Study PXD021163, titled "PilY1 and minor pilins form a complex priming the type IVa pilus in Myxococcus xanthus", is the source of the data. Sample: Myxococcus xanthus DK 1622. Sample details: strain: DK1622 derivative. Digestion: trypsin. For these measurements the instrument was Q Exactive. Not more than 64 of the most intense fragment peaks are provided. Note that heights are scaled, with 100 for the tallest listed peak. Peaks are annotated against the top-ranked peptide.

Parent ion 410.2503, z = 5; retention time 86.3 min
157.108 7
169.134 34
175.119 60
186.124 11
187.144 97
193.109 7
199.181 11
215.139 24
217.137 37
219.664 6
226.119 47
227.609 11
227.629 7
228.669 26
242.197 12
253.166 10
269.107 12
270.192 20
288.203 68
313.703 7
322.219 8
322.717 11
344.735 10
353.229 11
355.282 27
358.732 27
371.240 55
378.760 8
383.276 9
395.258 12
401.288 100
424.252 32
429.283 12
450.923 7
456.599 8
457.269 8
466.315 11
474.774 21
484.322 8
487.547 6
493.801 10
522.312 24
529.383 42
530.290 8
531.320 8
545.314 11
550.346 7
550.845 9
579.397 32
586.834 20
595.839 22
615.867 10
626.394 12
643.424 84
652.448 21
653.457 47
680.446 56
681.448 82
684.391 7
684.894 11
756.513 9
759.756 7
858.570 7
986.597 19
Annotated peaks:
mz,ion
157.11,y1-H2O
175.12,y1
186.12,b3++
187.14,a2
215.14,b2
269.11,HM internal
270.19,y2-H2O
288.20,y2
313.70,y5-NH3++
322.22,y5++
353.23,b3-H2O
371.24,b3
378.76,y6++
383.28,y3-H2O
401.29,y3
429.28,y7++
456.60,y11+++
457.27,IETI internal
466.32,b4-H2O
474.77,b8++
484.32,b4
493.80,y8++
522.31,b9-H2O++
529.38,y4
531.32,b9++
550.35,y9++
550.85,y9++ 13C
586.83,b10-H2O++
595.84,b10++
615.87,y10++
626.39,y5-NH3
643.42,y5
652.45,a6
680.45,b6
684.39,y11++
684.89,y11++ 13C
756.51,y6
986.60,y8
Proposed peptide: TIRIPVHMIETINKLIR
Match confidence: almost certain
Modifications: none
Formula: C92H163N27O23S
Monoisotopic mass: 2046.2136 Da
Error: +0.7 ppm
Share of listed intensity explained: 64%
Backbone bonds with an ion: 14 of 16
Observed mass: 2046.215 Da